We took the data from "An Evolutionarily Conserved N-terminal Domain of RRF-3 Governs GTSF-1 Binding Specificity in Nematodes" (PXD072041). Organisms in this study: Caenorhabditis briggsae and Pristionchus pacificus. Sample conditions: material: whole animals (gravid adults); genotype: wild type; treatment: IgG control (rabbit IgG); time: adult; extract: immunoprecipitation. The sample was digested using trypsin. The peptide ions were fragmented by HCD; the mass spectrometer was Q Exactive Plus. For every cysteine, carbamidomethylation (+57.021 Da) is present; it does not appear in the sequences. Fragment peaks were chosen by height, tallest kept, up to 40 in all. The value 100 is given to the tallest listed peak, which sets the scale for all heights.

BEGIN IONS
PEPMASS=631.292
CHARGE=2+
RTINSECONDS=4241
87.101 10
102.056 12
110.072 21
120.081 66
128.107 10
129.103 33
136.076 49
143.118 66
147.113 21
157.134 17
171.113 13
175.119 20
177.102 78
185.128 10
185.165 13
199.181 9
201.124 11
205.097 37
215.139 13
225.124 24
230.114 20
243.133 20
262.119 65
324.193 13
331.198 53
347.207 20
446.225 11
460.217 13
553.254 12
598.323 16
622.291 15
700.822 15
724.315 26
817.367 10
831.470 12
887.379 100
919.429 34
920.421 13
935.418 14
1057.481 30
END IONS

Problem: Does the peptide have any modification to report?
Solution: Modifications to report: none.

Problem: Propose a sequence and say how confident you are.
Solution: GFGIYYDDPSK [99%]

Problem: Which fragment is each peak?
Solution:
- 147.113: y1
- 331.198: y3
- 446.225: y4
- 724.315: y6
- 887.379: y7
- 1057.481: y9
- 205.097: b2
- 262.119: b3
- 129.103: y1-H2O
- 177.102: a2
- 622.291: prec-H2O(2+)
- 143.118: internal GI-CO
- 171.113: internal GI
- 120.081: imm(F)
- 136.076: imm(Y)

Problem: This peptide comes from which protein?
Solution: Uncharacterized protein (WBGene00098273, A0A2A6CYC7, Pristionchus pacificus), residues 72 to 82.

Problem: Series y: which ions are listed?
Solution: y1, y3, y4, y6, y7 and y9.

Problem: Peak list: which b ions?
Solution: b2 and b3.